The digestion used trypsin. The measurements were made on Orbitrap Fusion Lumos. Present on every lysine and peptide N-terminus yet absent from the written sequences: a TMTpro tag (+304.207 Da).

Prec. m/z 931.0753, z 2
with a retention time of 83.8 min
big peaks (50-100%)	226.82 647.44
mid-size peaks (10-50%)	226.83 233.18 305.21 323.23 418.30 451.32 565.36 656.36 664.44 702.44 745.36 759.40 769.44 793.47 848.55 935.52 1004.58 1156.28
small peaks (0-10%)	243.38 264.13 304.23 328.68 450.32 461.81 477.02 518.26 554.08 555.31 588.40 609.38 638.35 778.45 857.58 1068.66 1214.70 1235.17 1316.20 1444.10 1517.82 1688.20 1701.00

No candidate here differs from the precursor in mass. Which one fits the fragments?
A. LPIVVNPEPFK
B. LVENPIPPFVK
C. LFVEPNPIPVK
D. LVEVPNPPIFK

Choice C (LFVEPNPIPVK).

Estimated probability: 0.99
Fragment assignments:
intact tag 305.21
b1 418.30
y1 451.32
b2 565.36
y3 647.44
b3 664.44
b4 793.47
y5 857.58
b6 1004.58
y7 1068.66
b8 1214.70